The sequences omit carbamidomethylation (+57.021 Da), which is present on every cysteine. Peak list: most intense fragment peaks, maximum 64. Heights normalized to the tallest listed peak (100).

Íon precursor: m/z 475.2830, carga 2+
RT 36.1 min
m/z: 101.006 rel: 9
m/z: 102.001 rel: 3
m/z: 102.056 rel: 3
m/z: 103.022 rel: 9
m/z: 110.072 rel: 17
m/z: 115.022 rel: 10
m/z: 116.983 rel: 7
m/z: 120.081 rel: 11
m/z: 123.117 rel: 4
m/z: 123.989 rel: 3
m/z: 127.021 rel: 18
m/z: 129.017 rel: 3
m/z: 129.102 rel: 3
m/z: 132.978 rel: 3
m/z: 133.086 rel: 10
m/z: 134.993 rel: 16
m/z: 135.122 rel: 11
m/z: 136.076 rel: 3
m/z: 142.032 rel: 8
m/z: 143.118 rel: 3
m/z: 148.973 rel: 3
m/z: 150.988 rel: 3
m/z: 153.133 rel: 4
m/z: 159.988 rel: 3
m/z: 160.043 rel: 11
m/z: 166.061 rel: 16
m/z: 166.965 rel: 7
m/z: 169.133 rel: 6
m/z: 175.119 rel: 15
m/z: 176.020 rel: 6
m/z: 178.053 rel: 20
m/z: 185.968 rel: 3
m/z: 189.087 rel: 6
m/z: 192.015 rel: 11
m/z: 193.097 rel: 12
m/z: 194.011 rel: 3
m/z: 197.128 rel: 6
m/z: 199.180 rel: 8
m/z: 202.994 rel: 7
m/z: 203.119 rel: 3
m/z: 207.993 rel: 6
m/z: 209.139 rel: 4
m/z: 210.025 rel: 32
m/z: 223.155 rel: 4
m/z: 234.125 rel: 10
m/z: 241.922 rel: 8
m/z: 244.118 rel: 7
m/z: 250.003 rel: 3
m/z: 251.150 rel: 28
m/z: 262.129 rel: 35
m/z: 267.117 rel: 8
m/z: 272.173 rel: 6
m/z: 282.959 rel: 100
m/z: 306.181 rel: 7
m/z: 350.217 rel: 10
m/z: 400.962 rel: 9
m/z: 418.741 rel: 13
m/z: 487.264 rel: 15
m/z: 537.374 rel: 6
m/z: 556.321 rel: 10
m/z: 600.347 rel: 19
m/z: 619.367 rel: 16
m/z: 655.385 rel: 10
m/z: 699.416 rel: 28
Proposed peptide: IHVLPTNR (98%)
Modified residues: none
Chemical formula: C42H72N14O11
Monoisotopic mass: 948.5505 Da
Cleavages seen: 5 of 7
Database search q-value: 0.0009
Annotated peaks: b2+ at 251.150, y6+ at 699.416, y5+ at 600.347, immonium H at 110.072, y1+ at 175.119, y4+ at 487.264, y7++ at 418.741, b3+ at 350.217, a2+ at 223.155

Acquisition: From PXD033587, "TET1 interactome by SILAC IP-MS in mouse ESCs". The sample originates from Mus musculus. The study asks whether TET1 has catalytic activity-independent functions at bivalent genes in mouse embryonic stem cells by mapping its protein interactome. FLAG-tagged TET1 immunoprecipitates were compared with empty-vector immunoprecipitates by SILAC, in two label-swapped biological replicates. Digestion: trypsin. Fragmentation: HCD; instrument: LTQ Orbitrap Velos.